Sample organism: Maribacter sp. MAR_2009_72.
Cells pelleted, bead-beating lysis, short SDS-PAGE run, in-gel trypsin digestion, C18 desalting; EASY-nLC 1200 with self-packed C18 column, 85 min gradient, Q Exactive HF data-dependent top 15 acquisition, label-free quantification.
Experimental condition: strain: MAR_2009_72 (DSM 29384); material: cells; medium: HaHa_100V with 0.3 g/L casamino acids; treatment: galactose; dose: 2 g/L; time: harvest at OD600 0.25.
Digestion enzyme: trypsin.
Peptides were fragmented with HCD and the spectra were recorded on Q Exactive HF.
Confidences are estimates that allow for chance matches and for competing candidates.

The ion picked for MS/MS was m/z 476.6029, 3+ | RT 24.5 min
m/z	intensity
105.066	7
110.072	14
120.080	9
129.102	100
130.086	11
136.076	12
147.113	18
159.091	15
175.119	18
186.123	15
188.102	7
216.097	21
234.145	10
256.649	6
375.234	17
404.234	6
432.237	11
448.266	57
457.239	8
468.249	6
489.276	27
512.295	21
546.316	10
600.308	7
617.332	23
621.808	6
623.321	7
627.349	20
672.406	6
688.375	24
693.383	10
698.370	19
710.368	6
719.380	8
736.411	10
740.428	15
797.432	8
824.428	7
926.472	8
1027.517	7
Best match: KAEQLGIAQSQVR
Estimated probability: 0.99
PTMs: none
Elemental formula: C60H106N20O20
Error: -1.6 ppm
Bond coverage: 6 of 12
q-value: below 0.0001
Residues the ladder does not order: K1-Q4, L5-G6, S10-V12
Peak labels: y1 175.119, b4 457.239, y4 489.276, y5-17 600.308, y5 617.332, b6 627.349, y6 688.375, b7 740.428